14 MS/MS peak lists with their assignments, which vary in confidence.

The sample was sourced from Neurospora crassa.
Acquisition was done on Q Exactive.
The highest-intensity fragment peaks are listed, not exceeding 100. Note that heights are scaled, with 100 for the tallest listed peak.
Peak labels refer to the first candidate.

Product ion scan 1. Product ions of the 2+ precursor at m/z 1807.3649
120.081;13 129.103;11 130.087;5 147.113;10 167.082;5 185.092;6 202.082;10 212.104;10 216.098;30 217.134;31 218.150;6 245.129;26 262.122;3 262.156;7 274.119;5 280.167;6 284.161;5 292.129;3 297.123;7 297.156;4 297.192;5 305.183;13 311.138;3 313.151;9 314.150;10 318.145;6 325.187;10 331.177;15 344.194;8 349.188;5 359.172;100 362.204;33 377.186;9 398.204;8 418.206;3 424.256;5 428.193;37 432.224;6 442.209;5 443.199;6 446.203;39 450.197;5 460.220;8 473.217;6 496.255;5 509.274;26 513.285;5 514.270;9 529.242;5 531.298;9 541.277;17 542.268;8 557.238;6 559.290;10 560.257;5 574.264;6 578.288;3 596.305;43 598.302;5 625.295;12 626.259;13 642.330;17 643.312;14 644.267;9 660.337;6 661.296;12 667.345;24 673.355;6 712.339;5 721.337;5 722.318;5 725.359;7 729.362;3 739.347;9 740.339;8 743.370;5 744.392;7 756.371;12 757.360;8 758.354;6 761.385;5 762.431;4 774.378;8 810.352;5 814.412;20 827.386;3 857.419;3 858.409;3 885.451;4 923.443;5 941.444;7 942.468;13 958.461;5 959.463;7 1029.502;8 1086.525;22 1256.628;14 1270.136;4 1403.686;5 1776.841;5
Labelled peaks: nothing assigned
Leading candidate: not identified

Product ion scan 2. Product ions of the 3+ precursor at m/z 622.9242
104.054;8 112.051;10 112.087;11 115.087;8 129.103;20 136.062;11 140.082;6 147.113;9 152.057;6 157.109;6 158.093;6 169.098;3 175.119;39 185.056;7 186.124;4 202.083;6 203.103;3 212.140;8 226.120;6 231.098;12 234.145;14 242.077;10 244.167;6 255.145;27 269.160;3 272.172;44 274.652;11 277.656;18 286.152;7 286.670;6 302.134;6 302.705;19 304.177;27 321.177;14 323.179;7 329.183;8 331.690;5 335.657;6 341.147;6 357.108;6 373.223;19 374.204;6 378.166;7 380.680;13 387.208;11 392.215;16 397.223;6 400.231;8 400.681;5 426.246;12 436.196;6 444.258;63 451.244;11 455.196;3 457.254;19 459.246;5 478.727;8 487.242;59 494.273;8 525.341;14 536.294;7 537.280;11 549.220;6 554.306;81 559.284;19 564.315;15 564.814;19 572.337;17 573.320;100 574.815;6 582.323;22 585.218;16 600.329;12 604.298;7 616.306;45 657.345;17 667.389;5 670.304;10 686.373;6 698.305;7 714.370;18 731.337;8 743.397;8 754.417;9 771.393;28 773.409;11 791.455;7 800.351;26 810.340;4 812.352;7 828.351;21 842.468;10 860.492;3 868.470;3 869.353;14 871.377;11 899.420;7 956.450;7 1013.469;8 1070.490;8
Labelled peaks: 175.119 y1 +R; 272.172 y2 +P; 373.223 y3 +T; 444.258 y4 +A; 559.284 y5 +D; 616.306 y6 +G; 731.337 y7 +D; 304.177 b2 +RF; 585.218 b4 +S(+79.97)N; 698.305 b5 +L; 378.166 b6(2+) +G; 812.352 b7 +G; 157.109 y1-18; 158.093 y1-17; 255.145 y2-17; 426.246 y4-18; 800.351 y8-98; 400.681 y8-98(2+); 899.420 y9-98; 956.450 y10-98; 478.727 y10-98(2+); 1013.469 y11-98; 1070.490 y12-98; 487.242 b4-98; 600.329 b5-98; 657.345 b6-98; 714.370 b7-98; 771.393 b8-98; 670.304 a5; 112.087 imm. R-17
Leading candidate: RFS(+79.97)NLGGGVS(+79.97)DGDATPR selected as M+1, probability 99%
Chemical formula: C70H114N24O32P2
Bonds covered: 12 of 16
Residues whose order the peaks leave open: R1-F2, S3-N4, G8-S10

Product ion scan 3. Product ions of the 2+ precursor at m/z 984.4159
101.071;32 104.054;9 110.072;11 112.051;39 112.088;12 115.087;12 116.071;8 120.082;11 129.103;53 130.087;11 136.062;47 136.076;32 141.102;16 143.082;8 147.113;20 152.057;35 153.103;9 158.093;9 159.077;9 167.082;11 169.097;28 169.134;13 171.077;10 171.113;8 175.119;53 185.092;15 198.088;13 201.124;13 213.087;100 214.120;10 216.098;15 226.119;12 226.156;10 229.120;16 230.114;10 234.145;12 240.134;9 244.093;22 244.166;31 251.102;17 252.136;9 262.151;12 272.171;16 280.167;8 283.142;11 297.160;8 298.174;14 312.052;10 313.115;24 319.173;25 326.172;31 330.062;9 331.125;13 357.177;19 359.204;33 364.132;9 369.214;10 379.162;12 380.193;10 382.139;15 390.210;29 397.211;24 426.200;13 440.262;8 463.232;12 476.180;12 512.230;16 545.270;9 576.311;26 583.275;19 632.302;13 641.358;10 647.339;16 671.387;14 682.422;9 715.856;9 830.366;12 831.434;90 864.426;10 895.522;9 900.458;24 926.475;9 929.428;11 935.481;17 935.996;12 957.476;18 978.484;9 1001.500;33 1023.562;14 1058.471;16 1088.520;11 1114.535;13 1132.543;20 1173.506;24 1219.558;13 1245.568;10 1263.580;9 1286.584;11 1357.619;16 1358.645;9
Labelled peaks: 175.119 y1 +R; 262.151 y2 +S; 319.173 y3 +G; 390.210 y4 +A; 576.311 y6 +SV; 831.434 y9 +PSA; 229.120 b2 +ID; 357.177 b3 +Q; 158.093 y1-17; 900.458 y10-98; 1001.500 y11-98; 1132.543 y12-98; 1263.580 y13-98; 632.302 y13-98(2+); 426.200 b4-18; 201.124 a2; 198.088 internal AGS-18; 216.098 internal AGS; 313.115 internal DQS-18; 331.125 internal DQS; 364.132 internal MMT; 379.162 internal QSY; 382.139 internal SYM; 101.071 imm. Q; 104.054 imm. M; 112.088 imm. R-17; 136.076 imm. Y
Leading candidate: IDQSYMMTS(+79.97)PSASVAGSR, probability 95%
Chemical formula: C77H127N22O32PS2
Mass error: +0.3 ppm
Bonds covered: 8 of 17
Residues whose order the peaks leave open: I1-D2, S4-S9, P10-A12, S13-V14

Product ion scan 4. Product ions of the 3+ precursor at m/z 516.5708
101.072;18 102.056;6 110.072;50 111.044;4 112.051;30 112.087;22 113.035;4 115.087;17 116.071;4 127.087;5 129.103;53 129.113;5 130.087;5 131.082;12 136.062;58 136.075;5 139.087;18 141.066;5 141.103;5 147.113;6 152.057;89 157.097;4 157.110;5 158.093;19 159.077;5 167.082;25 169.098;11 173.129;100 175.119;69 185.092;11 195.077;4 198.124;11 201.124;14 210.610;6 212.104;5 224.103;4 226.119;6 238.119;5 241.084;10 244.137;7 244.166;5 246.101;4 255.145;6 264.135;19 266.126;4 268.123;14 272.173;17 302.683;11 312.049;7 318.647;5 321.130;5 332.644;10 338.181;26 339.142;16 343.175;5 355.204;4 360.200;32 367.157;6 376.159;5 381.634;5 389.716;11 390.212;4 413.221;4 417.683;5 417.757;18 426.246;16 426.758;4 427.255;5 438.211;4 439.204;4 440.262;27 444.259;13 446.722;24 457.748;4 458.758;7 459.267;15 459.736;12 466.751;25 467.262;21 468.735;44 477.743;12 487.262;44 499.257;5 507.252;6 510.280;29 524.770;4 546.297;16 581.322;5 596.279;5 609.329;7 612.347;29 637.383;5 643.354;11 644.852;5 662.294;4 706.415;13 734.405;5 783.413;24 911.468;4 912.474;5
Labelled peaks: 175.119 y1 +R; 360.200 y4 +GGA; 459.267 y5 +V; 546.297 y6 +S; 643.354 y7 +P; 201.124 b2 +TV; 157.110 y1-18; 158.093 y1-17; 343.175 y4-17; 783.413 y9-98; 911.468 y10-98; 524.770 y11-98(2+); 173.129 a2; 321.130 internal SNH-18; 339.142 internal SNH; 438.211 internal VSNH; 101.072 imm. Q; 110.072 imm. H; 112.087 imm. R-17; 129.113 imm. R; 912.474 y10-98 iso1
Leading candidate: TVSNHQAS(+79.97)PSVGGAR, probability 99%
Chemical formula: C59H99N22O25P
Mass error: +1.1 ppm
Bonds covered: 6 of 14
Residues whose order the peaks leave open: T1-V2, S3-S8, G12-A14

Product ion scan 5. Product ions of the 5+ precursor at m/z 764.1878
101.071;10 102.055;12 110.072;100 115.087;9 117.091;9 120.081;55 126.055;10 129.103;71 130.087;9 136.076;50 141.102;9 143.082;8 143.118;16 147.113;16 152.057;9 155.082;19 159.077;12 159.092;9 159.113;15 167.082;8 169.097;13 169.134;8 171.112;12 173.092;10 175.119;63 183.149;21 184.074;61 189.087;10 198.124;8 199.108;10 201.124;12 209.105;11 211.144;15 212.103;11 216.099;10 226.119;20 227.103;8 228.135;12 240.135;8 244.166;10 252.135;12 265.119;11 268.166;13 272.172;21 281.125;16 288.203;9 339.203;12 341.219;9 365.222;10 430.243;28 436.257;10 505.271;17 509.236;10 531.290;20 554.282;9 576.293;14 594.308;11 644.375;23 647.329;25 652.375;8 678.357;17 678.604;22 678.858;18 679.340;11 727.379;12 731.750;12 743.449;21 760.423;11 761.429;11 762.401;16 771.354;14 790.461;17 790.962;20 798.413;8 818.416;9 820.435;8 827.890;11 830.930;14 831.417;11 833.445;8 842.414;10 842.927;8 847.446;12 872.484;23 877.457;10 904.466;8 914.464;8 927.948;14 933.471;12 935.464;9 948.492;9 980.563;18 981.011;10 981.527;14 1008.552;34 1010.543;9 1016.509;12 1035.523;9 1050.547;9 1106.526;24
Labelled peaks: nothing assigned
Leading candidate: no peptide assigned

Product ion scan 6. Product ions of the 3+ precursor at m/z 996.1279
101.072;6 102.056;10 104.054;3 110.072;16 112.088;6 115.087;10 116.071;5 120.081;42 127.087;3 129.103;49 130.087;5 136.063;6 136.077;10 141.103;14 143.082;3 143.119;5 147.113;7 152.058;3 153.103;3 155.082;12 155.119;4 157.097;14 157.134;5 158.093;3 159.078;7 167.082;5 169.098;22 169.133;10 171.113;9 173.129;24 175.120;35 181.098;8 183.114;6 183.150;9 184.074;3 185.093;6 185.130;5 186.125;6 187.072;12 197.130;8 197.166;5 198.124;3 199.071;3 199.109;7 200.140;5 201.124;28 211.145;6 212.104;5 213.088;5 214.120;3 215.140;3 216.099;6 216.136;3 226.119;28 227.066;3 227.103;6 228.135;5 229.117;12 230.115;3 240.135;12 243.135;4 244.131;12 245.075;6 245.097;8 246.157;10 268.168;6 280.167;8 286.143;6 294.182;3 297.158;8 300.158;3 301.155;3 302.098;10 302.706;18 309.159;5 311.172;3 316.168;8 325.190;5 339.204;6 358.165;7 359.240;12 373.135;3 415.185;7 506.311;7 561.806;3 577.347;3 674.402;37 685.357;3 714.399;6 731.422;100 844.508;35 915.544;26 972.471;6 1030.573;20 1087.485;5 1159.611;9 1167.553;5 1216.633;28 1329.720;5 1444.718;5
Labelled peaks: nothing assigned
Leading candidate: no confident match

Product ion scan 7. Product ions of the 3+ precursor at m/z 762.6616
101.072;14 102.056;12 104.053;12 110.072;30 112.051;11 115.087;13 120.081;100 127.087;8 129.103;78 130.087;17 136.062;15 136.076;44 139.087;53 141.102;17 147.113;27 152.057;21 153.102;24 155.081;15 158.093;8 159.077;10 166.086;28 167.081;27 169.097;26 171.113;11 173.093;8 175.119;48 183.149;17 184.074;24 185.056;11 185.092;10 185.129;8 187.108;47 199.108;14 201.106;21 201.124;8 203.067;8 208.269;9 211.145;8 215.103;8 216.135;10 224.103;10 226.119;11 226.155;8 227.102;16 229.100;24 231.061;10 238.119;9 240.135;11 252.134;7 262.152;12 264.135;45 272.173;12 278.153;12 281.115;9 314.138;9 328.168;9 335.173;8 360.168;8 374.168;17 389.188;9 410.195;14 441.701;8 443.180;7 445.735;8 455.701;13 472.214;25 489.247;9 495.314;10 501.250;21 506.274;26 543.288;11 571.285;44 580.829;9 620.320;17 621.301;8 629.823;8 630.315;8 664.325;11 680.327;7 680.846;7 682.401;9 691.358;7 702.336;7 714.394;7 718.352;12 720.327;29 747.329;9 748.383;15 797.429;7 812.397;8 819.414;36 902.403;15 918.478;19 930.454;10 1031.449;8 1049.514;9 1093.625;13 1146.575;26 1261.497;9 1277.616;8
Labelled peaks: nothing assigned
Leading candidate: unidentified

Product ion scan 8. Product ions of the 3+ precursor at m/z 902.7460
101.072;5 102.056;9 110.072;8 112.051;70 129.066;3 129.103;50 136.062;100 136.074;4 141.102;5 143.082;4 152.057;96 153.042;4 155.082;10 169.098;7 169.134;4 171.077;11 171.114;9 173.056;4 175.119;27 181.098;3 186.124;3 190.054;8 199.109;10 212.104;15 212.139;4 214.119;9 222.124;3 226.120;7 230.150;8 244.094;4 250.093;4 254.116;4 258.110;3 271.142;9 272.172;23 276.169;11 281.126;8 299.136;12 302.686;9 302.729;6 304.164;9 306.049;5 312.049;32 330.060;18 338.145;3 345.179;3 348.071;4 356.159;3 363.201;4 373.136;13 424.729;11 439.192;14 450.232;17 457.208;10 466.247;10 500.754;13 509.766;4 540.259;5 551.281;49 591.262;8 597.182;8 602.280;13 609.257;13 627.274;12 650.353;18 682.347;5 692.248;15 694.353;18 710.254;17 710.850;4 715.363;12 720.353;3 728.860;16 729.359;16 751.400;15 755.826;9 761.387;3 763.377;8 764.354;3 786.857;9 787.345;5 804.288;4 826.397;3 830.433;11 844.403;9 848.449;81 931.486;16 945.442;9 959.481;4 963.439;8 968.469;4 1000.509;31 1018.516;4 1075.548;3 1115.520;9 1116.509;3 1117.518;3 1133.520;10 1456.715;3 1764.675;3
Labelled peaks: nothing assigned
Leading candidate: unknown

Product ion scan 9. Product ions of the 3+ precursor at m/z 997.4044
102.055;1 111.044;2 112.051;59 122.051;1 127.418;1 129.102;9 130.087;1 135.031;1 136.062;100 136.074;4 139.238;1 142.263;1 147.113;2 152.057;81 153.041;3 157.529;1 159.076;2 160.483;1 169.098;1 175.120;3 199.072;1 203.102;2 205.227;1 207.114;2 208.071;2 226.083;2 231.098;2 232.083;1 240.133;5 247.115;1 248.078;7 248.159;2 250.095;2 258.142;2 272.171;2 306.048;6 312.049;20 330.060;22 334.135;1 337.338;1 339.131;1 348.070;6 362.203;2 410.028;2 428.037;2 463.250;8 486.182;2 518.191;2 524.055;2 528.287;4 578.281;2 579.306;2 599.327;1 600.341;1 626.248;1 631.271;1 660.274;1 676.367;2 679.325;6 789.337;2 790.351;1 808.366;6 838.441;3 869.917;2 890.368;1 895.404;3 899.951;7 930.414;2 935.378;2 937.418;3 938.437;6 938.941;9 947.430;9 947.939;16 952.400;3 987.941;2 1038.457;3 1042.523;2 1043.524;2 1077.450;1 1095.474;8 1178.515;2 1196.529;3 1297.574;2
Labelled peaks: nothing assigned
Leading candidate: unassigned

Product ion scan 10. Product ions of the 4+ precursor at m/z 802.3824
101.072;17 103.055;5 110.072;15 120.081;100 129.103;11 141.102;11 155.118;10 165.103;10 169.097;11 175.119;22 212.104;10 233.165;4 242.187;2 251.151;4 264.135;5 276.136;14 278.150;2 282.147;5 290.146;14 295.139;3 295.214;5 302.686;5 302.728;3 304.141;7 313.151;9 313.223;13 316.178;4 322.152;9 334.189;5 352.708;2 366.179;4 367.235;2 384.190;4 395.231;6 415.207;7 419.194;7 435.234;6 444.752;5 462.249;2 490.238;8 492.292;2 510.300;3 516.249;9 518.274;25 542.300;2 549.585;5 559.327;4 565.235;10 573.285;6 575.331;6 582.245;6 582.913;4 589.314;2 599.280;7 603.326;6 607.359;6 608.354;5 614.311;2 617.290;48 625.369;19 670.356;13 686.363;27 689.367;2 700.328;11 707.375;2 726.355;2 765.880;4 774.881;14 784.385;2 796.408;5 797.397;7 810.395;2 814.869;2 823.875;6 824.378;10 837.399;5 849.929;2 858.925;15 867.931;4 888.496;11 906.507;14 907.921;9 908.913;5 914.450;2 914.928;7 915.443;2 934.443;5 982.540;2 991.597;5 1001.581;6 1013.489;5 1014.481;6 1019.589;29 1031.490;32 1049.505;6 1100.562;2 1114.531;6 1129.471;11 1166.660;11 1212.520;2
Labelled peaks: 175.119 y1 +R; 290.146 y2 +D; 419.194 y3 +E; 617.290 y5 +PT; 1129.471 y9; 565.235 y9(2+); 582.245 y14(3+); 242.187 b2 +KL; 313.223 b3 +A; 625.369 b6 +PNT; 906.507 b9 +PPS; 1019.589 b10 +L; 510.300 b10(2+); 1166.660 b11 +F; 599.280 y5-18; 700.328 y6-98; 934.443 y8-98; 1031.490 y9-98; 516.249 y9-98(2+); 823.875 y14-98(2+); 907.921 y16-98(2+); 295.214 b3-18; 607.359 b6-18; 352.708 b7-18(2+); 888.496 b9-18; 444.752 b9-18(2+); 1001.581 b10-18; 991.597 a10; 141.102 internal AP-28; 169.097 internal AP; 212.104 internal PN; 251.151 internal HI; 264.135 internal PPS-18; 276.136 internal FQ; 282.147 internal PPS; 295.139 internal PNT-18; 304.141 internal PSH-18; 313.151 internal PNT; 322.152 internal PSH; 384.190 internal APNT; 395.231 internal PPSL; 435.234 internal PSHI; 490.238 internal PAPSH; 542.300 internal PPSLF; 603.326 internal PAPSHI; 670.356 internal PPSLFQ; 101.072 imm. Q; 110.072 imm. H; 120.081 imm. F; 824.378 y14-98(2+) iso1
Leading candidate: KLAPNTPPSLFQPAPSHIT(+79.97)PPHT(+79.97)PTEDR, probability 90%; else KLAPNTPPSLFQPAPS(+79.97)HITPPHT(+79.97)PTEDR, probability 5%
Chemical formula: C137H214N38O47P2
Mass error: +0.2 ppm
Bonds covered: 12 of 27
Residues whose order the peaks leave open: K1-L2, P4-T6, P7-S9, Q12-A14, P15-T19, P20-T23, P24-T25

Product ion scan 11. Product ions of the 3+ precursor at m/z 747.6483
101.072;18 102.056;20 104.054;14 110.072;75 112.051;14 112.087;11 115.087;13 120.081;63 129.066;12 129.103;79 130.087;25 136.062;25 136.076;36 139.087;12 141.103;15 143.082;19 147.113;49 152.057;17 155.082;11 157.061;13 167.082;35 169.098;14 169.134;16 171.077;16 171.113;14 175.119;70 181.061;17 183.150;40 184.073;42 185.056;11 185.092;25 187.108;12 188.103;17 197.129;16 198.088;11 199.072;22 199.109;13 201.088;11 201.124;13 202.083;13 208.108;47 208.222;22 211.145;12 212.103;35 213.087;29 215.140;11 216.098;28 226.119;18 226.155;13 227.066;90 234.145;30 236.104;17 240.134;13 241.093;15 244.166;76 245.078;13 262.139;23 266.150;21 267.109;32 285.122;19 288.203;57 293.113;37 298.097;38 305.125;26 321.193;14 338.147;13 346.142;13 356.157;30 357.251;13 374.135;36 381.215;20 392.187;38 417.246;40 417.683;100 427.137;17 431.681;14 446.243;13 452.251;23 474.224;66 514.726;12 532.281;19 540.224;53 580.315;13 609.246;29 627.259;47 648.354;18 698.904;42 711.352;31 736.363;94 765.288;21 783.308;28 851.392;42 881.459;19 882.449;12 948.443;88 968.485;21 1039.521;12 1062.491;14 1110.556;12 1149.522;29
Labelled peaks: nothing assigned
Leading candidate: none found

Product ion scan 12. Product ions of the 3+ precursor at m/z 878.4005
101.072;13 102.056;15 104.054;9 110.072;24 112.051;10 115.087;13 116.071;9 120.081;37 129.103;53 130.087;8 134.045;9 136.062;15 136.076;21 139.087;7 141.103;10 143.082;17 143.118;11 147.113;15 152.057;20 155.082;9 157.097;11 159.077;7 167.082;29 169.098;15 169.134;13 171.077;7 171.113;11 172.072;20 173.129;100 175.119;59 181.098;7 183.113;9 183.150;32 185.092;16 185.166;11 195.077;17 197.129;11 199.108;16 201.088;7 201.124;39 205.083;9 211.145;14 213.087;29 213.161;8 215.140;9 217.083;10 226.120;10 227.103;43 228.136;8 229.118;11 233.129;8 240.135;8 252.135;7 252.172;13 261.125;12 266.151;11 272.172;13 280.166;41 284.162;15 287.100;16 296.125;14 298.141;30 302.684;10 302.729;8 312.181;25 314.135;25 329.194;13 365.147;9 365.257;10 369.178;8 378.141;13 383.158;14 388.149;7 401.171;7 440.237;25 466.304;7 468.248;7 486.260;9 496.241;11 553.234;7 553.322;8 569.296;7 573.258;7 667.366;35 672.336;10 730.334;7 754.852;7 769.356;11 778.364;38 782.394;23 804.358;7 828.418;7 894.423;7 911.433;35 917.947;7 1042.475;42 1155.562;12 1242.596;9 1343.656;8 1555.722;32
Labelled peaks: 175.119 y1 +R; 312.181 y2 +H; 440.237 y3 +Q; 553.322 y4 +I; 667.366 y5 +N; 782.394 y6 +D; 911.433 y7 +E; 1042.475 y8 +M; 1155.562 y9 +L; 1242.596 y10 +S; 1555.722 y13 +PDT; 778.364 y13(2+); 201.124 b2 +SL; 769.356 y13-18(2+); 917.947 y16-98(2+); 183.113 b2-18; 298.141 b3-17; 173.129 a2; 287.100 internal NGD; 296.125 internal PDT-18; 314.135 internal PDT; 378.141 internal LS(+79.97)P; 388.149 internal NGDT; 401.171 internal PDTS; 101.072 imm. Q; 102.056 imm. E; 104.054 imm. M; 110.072 imm. H
Leading candidate: SLNGDTLS(+79.97)PIPDTSLMEDNIQHR, probability 98%
Chemical formula: C106H174N31O43PS
Mass error: -1.6 ppm
Bonds covered: 12 of 22
Residues whose order the peaks leave open: S1-L2, N3-I10, P11-T13

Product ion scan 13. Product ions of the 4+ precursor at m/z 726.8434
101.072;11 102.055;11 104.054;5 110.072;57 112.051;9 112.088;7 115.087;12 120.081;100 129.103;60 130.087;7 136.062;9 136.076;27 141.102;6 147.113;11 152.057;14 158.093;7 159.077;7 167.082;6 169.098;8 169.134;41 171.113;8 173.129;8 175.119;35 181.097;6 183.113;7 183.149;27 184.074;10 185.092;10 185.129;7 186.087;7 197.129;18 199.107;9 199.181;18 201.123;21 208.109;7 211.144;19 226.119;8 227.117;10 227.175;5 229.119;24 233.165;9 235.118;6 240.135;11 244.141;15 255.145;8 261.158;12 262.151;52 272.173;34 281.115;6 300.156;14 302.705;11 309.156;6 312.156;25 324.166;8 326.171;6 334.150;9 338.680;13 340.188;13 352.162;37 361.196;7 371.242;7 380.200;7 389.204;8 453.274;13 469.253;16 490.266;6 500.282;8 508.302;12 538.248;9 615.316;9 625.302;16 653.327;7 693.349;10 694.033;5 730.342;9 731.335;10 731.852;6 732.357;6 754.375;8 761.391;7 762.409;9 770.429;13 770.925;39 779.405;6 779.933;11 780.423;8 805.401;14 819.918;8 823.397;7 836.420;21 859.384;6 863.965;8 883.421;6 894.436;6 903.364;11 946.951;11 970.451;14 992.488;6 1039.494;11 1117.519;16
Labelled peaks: nothing assigned
Leading candidate: unidentified

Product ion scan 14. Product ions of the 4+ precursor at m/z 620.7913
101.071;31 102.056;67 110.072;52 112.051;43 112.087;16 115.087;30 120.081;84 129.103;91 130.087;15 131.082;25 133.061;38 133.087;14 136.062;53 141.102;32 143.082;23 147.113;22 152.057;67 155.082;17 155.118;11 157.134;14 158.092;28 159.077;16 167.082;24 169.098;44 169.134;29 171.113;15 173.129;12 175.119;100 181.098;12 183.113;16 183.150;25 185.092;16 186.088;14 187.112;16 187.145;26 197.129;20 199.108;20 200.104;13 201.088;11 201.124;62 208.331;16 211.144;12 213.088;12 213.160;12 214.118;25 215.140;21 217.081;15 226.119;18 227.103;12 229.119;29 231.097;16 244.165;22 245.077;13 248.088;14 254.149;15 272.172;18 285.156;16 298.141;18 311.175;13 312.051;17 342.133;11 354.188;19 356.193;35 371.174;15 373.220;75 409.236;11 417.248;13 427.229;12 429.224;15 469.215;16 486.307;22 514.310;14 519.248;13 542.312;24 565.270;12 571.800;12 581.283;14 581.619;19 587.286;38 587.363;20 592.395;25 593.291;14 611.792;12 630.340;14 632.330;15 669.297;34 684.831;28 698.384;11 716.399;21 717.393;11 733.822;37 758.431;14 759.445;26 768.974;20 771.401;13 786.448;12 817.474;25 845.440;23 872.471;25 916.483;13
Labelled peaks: nothing assigned
Leading candidate: no reliable match